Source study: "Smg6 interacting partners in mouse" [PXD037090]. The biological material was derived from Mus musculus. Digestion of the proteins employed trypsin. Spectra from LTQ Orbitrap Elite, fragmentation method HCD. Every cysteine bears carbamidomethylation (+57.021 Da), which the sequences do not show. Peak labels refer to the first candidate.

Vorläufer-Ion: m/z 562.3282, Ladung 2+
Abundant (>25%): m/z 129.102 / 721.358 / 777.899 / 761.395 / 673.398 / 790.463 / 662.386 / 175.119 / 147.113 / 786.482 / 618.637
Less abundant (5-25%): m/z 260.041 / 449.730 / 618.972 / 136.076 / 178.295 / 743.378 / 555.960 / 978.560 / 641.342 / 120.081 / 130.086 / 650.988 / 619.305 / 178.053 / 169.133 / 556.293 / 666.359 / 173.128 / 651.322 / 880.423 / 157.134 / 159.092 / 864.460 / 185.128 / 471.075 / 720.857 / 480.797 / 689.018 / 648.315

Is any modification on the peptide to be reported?
No, there is none to report.

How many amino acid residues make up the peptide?
Residues: 10.

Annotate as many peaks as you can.
imm(F) at 120.08; y1-18 at 129.10; y1-17 at 130.09; imm(Y) at 136.08; y1 at 147.11; y9^2+ at 480.80; y6 at 662.39; b6 at 666.36; b8 at 864.46

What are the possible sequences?
#1 YGIKGFPTIK | 99%

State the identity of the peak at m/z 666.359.
m/z 666.359, ion b6, the first 6 residues (YGIKGF), charge 1+.

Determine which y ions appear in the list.
y1, y6 and y9.

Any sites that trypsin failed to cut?
Cleavage did not occur after K4; the total is 1.